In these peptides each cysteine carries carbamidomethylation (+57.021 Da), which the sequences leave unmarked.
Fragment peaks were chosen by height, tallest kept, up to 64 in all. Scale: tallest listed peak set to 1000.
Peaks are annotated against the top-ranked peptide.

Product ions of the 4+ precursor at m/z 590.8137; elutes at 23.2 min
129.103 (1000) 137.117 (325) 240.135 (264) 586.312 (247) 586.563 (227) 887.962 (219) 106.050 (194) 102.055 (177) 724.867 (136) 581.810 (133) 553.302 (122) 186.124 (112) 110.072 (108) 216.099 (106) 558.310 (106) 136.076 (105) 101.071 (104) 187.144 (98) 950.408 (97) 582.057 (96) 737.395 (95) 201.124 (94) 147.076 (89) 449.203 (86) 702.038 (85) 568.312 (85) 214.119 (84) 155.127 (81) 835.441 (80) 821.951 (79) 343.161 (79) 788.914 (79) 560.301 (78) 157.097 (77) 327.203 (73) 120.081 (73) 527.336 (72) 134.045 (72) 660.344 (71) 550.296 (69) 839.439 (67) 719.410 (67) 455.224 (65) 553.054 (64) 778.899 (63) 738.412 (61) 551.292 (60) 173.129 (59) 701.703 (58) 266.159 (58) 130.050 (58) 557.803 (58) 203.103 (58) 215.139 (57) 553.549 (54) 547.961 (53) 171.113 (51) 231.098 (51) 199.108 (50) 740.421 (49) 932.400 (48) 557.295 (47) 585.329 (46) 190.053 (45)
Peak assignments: 240.135 is b_2-H2O, 586.563 is p-NH3++++, 887.962 is y_15++, 106.050 is y_1, 102.055 is a_1, 724.867 is y_12++, 101.071 is Imm-Q, 201.124 is y_2-H2O, 702.038 is y_18+++ isotope, 568.312 is b_5-H2O, 788.914 is y_13++, 327.203 is internal-PTK, 660.344 is y_11++, 839.439 is y_14++, 719.410 is y_6, 455.224 is b_4-H2O, 701.703 is y_18+++, 557.295 is internal-PTKET
ID: EKNTLPTKETIEQEKRSEIS
Chance of being right: 90%
Other possibilities: nothing close
Modifications: none | Error: +1.1 ppm | Share of listed intensity explained: 31% | Bond coverage: 8 of 19 | Protein match: Thymosin beta-10 (TMSB10, P63313) | Species: Homo sapiens | Measured neutral mass: 2359.226 Da | Order not fixed by the main ion series: E1-K2, N3-L5, T10-E14, K15-I19

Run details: In terms of species, the sample is from Homo sapiens. Recorded for this sample: material: cell lysate; method: SILAC, Q Exactive; silac pair: MCF-10A vs MCF-7. Ion dissociation was performed by HCD.